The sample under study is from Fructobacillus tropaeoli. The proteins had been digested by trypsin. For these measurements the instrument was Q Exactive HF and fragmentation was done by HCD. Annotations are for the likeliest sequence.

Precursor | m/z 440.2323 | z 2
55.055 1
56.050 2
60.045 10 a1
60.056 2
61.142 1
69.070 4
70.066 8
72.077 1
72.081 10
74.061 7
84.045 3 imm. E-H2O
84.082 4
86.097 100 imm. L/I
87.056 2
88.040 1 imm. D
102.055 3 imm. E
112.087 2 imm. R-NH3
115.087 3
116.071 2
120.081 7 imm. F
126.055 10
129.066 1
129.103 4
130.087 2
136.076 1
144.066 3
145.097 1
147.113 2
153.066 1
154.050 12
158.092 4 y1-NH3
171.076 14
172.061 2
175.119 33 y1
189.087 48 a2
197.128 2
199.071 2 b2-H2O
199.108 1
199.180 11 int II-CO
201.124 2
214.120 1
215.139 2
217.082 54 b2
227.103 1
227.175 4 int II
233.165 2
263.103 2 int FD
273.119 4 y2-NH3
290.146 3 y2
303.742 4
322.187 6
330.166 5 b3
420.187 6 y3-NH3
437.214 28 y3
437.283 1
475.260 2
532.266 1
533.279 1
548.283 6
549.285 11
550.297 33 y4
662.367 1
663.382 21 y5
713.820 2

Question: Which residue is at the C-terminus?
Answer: It is arginine (R).

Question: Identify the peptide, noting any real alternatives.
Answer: SEIIFDR
Confidence: 0.99

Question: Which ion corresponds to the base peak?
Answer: For m/z 86.097, the assignment is imm. L/I: the immonium ion of leucine or isoleucine.

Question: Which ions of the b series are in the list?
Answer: b2 and b3.

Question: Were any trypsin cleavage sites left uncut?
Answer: None were missed.

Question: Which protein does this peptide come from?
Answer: I kappa B kinase complex, IKAP component (FTRO_0070230, A0A3F3H4L2), residues 65 to 71.